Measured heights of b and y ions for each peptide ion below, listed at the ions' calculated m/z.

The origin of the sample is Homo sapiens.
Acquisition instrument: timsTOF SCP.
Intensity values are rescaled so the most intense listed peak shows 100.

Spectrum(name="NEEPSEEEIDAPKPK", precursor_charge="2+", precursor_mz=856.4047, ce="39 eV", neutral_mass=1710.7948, m_z=[244.0928, 373.1354, 469.3133, 470.1881, 540.3504, 655.3774, 686.2628, 768.4614, 815.3054, 897.5040, 1026.5466, 1172.4590, 1339.6740, 1468.7166], I=[66, 100, 53, 4, 37, 33, 30, 36, 9, 17, 17, 29, 12, 36], assignment=["b2", "b3", "y4", "b4", "y5", "y6", "b6", "y7", "b7", "y8", "y9", "b10", "y12", "y13"])

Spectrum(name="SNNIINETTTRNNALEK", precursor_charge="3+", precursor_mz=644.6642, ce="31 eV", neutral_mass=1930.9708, m_z=[276.1554, 316.1252, 389.2395, 422.7354, 429.2092, 523.7831, 542.2933, 574.3069, 622.8151, 638.8282, 656.3362, 695.8497, 752.3917, 808.9338, 844.4636, 865.9552, 893.4399, 1046.5588], I=[8, 31, 37, 62, 39, 47, 4, 60, 39, 41, 43, 11, 100, 84, 24, 60, 40, 16], assignment=["y2", "b3", "y3", "y7(2+)", "b4", "y9(2+)", "b5", "y10(2+)", "b11(2+)", "y11(2+)", "b6", "y12(2+)", "y13(2+)", "y14(2+)", "y7", "y15(2+)", "b16(2+)", "y9"])

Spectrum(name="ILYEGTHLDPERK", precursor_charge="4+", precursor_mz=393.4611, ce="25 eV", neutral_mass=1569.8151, m_z=[303.2139, 432.2565, 447.7432, 526.7778, 529.3093, 576.3028, 591.2991, 644.3362, 672.8307, 757.4203], I=[100, 76, 73, 65, 57, 72, 63, 65, 6, 33], assignment=["y2", "y3", "y7(2+)", "y9(2+)", "y4", "b5", "y10(2+)", "y5", "y11(2+)", "y6"])